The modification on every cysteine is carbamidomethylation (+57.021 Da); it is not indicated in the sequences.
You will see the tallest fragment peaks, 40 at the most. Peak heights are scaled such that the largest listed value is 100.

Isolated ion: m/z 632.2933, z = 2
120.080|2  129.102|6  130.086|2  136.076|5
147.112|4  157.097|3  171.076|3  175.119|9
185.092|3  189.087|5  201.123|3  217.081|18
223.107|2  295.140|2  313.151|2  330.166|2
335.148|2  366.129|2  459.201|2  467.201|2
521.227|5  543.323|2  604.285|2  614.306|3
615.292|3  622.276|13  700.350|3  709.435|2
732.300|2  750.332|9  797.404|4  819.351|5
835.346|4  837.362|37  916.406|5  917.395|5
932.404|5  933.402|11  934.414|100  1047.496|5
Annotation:
175.119  y1
335.148  y2
521.227  y3
622.276  y4
750.332  y5
837.362  y6
934.414  y7
1047.496  y8
217.081  b2
330.166  b3
819.351  y6-H2O
916.406  y7-H2O
917.395  y7-NH3
459.201  y7-NH3(2+)
189.087  a2
157.097  PS-CO internal
185.092  PS internal
295.140  PSQ-H2O internal
313.151  PSQ internal
Possible identities:
1) TDLPSQTWCR (high)
PTMs: only the fixed ones
Monoisotopic mass: 1262.5714 Da
Precursor error: +0.5 ppm
Matched intensity: 76%
Precursor neutral mass: 1262.572 Da
Stretches of unproven order: T1-D2

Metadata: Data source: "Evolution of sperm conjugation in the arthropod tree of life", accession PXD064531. Experimental condition: organism: Cuerna striata; material: spermatostyles (pooled from several males); extract: SDS-PAGE gel slice, in-gel tryptic digest; fraction: gel slice 2. Proteins were cut into peptides with trypsin. Measurements were performed with Orbitrap Fusion Lumos as the instrument.